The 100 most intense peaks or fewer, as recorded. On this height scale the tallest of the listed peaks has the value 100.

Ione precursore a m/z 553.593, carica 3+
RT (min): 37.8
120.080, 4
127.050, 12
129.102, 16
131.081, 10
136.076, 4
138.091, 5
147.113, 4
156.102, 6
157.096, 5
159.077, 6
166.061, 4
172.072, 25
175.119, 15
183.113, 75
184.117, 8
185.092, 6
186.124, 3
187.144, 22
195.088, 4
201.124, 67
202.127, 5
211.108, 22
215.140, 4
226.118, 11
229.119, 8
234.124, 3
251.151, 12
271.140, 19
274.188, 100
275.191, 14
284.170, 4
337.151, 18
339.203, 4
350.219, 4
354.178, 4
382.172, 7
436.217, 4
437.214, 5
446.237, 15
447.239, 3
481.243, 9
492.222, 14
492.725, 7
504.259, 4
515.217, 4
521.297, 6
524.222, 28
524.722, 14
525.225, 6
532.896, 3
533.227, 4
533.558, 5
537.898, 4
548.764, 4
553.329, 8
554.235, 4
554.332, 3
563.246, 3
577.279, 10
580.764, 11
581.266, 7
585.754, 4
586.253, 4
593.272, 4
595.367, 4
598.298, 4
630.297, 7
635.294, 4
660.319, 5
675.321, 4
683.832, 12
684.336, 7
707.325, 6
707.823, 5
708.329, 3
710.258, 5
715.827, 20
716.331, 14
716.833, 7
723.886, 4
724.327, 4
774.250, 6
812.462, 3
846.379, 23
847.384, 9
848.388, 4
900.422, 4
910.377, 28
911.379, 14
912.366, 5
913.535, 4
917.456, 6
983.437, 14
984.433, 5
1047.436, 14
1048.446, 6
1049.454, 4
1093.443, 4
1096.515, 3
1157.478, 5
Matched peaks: 129.102: internal VG-CO, 157.096: internal VG, 172.072: internal GN, 175.119: y(1)+, 195.088: internal HG, 201.124: a(2)+, 202.127: a(2)+ isotope, 211.108: b(2)-H2O+, 229.119: b(2)+, 251.151: internal LH, 271.140: internal VGN, 274.188: y(2)+, 275.191: y(2)+ isotope, 350.219: internal VLH, 382.172: b(4)-H2O+, 437.214: internal LHGE, 446.237: y(4)+, 447.239: y(4)+ isotope, 481.243: b(5)-H2O+, 492.222: y(9)-CH4SO++, 492.725: y(9)-CH4SO++ isotope, 515.217: y(9)-H2O++, 524.222: y(9)++, 524.722: y(9)++ isotope, 525.225: y(9)++ 2nd isotope, 548.764: y(10)-CH4SO++, 577.279: y(5)+, 580.764: y(10)++, 581.266: y(10)++ isotope, 598.298: y(11)-CH4SO++, 630.297: y(11)++, 660.319: y(6)-CH4SO+, 683.832: y(13)-CH4SO++, 684.336: y(13)-CH4SO++ isotope, 715.827: y(13)++, 716.331: y(13)++ isotope, 716.833: y(13)++ 2nd isotope, 846.379: y(8)-CH4SO+, 847.384: y(8)-CH4SO+ isotope, 848.388: y(8)-CH4SO+ 2nd isotope, 910.377: y(8)+, 911.379: y(8)+ isotope, 917.456: b(9)-H2O+, 983.437: y(9)-CH4SO+, 984.433: y(9)-CH4SO+ isotope, 1047.436: y(9)+, 1048.446: y(9)+ isotope, 1049.454: y(9)+ 2nd isotope, 1096.515: y(10)-CH4SO+
Ranking:
#1 EVGNVLHGEM[Oxidation]MGDVR (prob. 0.50)
#2 EVGNVLHGEMM[Oxidation]GDVR (prob. 0.50)
From protein: Complement component c3-1 (C3, F8R8R0) | Species: Dicentrarchus labrax | Neutral mass: 1657.757 Da

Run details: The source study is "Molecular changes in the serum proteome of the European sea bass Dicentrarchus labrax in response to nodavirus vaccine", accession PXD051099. This sample is of Dicentrarchus labrax origin. Sample conditions: material: blood serum. For digestion, trypsin was used. The spectra were recorded on Orbitrap Exploris 480.